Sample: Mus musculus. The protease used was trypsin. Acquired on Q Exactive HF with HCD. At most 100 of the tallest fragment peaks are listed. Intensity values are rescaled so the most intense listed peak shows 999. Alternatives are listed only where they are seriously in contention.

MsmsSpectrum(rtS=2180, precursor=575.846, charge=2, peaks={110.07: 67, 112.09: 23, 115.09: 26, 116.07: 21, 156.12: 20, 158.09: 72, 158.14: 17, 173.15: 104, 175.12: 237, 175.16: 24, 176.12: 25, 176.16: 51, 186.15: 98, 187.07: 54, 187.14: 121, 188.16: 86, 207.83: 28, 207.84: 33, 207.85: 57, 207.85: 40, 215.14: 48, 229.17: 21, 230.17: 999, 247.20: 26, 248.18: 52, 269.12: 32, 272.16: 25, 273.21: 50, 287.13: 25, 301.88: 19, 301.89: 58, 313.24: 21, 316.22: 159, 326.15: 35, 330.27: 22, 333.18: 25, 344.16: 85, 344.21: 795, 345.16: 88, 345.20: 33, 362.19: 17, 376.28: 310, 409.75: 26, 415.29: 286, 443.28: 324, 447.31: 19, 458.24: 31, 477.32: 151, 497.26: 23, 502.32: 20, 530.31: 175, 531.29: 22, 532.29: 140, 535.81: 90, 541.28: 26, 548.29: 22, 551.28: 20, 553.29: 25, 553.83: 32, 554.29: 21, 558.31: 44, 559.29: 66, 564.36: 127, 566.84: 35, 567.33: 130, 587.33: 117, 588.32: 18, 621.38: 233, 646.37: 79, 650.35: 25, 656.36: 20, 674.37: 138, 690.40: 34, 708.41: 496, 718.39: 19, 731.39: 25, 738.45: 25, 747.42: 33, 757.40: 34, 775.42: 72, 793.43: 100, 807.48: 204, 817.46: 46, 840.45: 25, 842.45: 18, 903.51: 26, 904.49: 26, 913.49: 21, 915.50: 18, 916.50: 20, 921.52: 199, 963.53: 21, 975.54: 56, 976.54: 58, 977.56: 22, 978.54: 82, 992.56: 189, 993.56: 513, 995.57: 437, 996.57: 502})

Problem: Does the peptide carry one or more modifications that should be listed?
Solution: Yes. To report: a TMT 6/10/11-plex tag on the N-terminus and a TMT 6/10/11-plex tag on K7.

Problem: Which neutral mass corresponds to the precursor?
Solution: 1149.677 Da, the result of (m/z minus 1.00728) times 2.

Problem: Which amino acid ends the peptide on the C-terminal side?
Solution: K, that is, lysine.

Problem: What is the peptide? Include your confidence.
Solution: {"(+229.16)-NVSGSTK(+229.16)": "99%"}

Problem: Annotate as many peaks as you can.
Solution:
230.17 → cleaved tag
316.22 → a1
344.21 → b1
376.28 → y1
415.29 → a2
443.28 → b2
477.32 → y2
502.32 → a3
530.31 → b3
564.36 → y3
566.84 → parent-H2O 2+
567.33 → parent-NH3 2+
587.33 → b4
621.38 → y4
646.37 → a5
656.36 → b5-H2O
674.37 → b5
690.40 → y5-H2O
708.41 → y5
747.42 → a6
757.40 → b6-H2O
775.42 → b6
807.48 → y6

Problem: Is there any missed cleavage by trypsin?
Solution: No missed cleavages.

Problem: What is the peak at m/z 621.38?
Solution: m/z: 621.38 | Ion: y4 | Description: the last 4 residues (GSTK), charge 1+